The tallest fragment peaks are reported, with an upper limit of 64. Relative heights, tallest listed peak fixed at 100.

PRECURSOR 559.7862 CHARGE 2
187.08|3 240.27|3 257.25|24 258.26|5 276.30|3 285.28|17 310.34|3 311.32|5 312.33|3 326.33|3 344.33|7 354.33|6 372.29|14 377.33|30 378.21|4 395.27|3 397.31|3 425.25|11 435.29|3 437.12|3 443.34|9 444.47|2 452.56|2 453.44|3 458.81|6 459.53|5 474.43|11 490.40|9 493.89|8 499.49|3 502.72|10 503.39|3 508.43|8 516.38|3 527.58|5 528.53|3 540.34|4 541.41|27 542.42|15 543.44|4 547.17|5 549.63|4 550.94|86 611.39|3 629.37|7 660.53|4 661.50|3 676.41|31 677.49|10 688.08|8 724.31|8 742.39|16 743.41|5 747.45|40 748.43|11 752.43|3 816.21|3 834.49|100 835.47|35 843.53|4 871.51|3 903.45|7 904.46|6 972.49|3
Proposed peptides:
* GGGLSADALTEK (confidence 99%)
Mods: none
Precursor error: -3.3 ppm
Share of listed intensity explained: 74%
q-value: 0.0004
Neutral mass: 1117.558 Da
Residues whose order the peaks leave open: D7-A8
Annotated peaks: 834.49 (y8), 550.94 (precursor-H2O²⁺), 747.45 (y7), 835.47 (y8 M+1), 676.41 (y6), 377.33 (y3), 257.25 (a4), 285.28 (b4), 742.39 (b9), 372.29 (b5), 474.43 (y9²⁺), 748.43 (y7 M+1), 425.25 (b6-H2O), 502.72 (y10²⁺), 677.49 (y6 M+1), 443.34 (b6), 490.40 (y4), 493.89 (y10-H2O²⁺), 629.37 (b8), 344.33 (a5), 354.33 (b5-H2O), 743.41 (b9 M+1), 540.34 (b7-H2O), 843.53 (b10), 378.21 (y3 M+1), 276.30 (y2), 972.49 (b11), 611.39 (b8-H2O), 444.47 (b6 M+1)

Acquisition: Species listed for the study: Bathymodiolus thermophilus and Bathymodiolus azoricus. Sample details: material: gill tissue. Proteins were subjected to digestion with trypsin. MS2 resolution: low (0.5 m/z tolerance).